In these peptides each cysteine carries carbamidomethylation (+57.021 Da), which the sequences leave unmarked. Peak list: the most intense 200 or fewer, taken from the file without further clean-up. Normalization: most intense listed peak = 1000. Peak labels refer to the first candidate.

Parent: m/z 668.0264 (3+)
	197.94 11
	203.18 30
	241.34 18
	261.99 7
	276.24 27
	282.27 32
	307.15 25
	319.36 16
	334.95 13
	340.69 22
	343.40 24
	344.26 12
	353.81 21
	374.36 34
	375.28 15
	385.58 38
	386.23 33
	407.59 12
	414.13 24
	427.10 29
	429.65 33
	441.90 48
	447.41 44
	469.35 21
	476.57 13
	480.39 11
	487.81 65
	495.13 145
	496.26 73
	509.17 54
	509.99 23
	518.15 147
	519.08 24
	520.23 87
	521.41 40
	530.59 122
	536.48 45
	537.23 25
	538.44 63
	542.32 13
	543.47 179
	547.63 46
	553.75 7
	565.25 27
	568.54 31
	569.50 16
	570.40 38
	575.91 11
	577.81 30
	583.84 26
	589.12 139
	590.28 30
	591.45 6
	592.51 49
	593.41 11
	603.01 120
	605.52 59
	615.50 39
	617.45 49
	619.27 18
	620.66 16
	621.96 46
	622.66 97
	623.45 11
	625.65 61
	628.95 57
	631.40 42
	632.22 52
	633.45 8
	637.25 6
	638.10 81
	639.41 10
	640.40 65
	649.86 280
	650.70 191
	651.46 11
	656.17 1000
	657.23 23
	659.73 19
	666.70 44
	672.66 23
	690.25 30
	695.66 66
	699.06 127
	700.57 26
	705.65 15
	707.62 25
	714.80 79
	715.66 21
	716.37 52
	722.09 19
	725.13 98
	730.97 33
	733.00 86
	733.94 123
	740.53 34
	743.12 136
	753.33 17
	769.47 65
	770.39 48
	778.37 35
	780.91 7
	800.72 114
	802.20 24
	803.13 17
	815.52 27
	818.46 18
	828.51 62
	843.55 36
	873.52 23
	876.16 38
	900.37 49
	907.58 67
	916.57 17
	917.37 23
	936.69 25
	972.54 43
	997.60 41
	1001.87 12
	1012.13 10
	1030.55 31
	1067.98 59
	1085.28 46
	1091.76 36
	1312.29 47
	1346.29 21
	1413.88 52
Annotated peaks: b11^2 543.47 | y5 518.15 | y6 589.12 | b15^2 743.12 | b15-H2O^2 733.94 | b10 972.54 | y10 1030.55 | y6 13C 590.28 | y7 690.25 | y5 13C 519.08 | y9 917.37
Candidate sequences:
#1 VATGLTMVQALVQTAADNAK (high)
Modifications: none
Monoisotopic mass: 2001.0565 Da
Share of listed intensity explained: 14%
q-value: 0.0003
Observed mass: 2001.057 Da
Order taken from the database: V1-A10, V12-Q13, A16-K20

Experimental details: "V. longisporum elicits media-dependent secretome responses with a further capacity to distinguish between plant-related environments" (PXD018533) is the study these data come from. Derived from Verticillium longisporum. Supernatant proteins precipitated with TCA/acetone, separated by 12% SDS-PAGE, lanes cut into ten slices, in-gel trypsin digestion; C18 PepMap nano-LC with LTQ Velos Pro MS/MS; Proteome Discoverer Sequest/Mascot search, spectral counting. The sample: strain: Vl43; material: culture supernatant (exoproteome); medium: simulated xylem medium; time: 4 days in test medium after 4 days pre-culture. Digested with trypsin. MS2 spectra: CID, acquired on LTQ Orbitrap Velos. MS2 resolution: low (0.5 m/z tolerance).